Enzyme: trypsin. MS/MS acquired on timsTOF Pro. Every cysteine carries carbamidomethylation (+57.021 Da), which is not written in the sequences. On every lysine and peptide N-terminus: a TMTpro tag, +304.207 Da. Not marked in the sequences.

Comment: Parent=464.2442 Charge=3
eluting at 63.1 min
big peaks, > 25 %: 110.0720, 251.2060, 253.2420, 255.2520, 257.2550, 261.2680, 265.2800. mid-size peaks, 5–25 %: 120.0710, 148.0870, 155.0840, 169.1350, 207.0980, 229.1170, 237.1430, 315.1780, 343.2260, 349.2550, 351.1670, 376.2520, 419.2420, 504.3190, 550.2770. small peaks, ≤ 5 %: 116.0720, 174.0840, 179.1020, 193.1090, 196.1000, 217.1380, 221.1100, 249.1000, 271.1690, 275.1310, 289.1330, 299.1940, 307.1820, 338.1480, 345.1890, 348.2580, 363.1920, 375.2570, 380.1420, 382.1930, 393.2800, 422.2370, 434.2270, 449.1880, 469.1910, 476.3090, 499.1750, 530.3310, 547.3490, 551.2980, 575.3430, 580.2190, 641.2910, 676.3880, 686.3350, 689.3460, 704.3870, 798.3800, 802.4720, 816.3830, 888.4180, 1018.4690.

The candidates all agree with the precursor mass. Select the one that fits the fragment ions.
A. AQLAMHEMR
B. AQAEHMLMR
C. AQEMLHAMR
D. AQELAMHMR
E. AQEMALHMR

Best fit: B
b and y ions that find a matching peak: 2 for A, 7 for B, 2 for C, 2 for D and 2 for E.

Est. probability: 0.95
Fragment matches: 110.07 is immonium H, 289.13 is y2-NH3, 348.26 is a1, 376.25 is b1, 419.24 is y3, 476.31 is a2, 504.32 is b2, 547.35 is a3, 550.28 is y4, 575.34 is b3, 676.39 is a4, 704.39 is b4, 798.38 is y6-H2O, 816.38 is y6